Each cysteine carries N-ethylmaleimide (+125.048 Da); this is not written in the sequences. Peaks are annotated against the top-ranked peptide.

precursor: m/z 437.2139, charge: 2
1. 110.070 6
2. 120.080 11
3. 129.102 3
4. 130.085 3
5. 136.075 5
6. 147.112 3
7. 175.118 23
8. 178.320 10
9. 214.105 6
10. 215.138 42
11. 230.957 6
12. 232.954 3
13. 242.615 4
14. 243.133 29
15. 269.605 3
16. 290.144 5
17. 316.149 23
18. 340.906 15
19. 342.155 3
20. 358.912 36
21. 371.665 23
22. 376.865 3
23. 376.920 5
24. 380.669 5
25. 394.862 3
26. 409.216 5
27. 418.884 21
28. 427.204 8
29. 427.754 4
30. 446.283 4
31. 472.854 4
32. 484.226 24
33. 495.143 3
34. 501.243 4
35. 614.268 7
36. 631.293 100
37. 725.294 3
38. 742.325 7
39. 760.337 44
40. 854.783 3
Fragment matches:
ion	m/z
y1	175.118
y2	290.144
y3	427.204
y4	484.226
y4++	242.615
y5	631.293
y5++	316.149
y6	760.337
y6++	380.669
b2	243.133
y5-NH3	614.268
y6-H2O	742.325
y6-H2O++	371.665
a2	215.138
internal-FGH	342.155
immonium H	110.070
immonium F	120.080
Interpretation: IEFGHDR (99%)
Modified residues: none | Precursor error: -0.9 ppm | Share of listed intensity explained: 70% | Backbone bonds with an ion: 6 of 6 | Order not shown by the fragments: none

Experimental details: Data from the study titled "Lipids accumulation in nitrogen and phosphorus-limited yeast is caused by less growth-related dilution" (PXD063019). Species in the dataset: Yarrowia lipolytica and Rhodotorula toruloides. Recorded for this sample: strain: IFO0880; material: cells; method: label-free data-dependent acquisition, Orbitrap Fusion Lumos. For digestion, trypsin was used. Fragmentation was done with HCD.